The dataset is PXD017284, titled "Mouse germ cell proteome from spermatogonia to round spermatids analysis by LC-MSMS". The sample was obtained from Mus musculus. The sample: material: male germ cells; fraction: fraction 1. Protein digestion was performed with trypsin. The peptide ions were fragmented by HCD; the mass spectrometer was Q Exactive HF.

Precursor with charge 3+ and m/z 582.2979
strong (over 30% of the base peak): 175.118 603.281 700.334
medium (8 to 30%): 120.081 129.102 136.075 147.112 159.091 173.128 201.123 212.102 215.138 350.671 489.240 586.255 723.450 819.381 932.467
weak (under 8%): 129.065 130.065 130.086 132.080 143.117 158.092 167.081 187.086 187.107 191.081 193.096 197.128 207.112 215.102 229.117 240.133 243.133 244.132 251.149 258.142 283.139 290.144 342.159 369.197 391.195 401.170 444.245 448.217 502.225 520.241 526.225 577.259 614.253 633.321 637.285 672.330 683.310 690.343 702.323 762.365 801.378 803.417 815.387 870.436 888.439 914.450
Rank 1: FDKEIEIGIPNAQDR, high
Molecular formula: C76H121N21O26
Monoisotopic mass: 1743.8792 Da
Mass error: -4.2 ppm
Share of listed intensity explained: 61%
Bond coverage: 11 of 14
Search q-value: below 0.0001
Protein: ATPase family gene 2 protein homolog A (Afg2a, Q3UMC0)
Position in protein: 515-529
Taxon: Mus musculus
Precursor neutral mass: 1743.872 Da
Identified fragments:
700.334	y6
175.118	y1
603.281	y5
350.671	y6 2+
120.081	imm. F
489.240	y4
932.467	b8
212.102	int. PN
215.138	int. EI-CO
586.255	y5-NH3
683.310	y6-NH3
762.365	b6
342.159	y6-NH3 2+
520.241	b4
240.133	int. KE-H2O
283.139	int. PNA
633.321	b5
870.436	y8
243.133	int. EI
258.142	int. KE
502.225	b4-H2O
158.092	y1-NH3
290.144	y2
391.195	b3
914.450	b8-H2O
526.225	int. PNAQD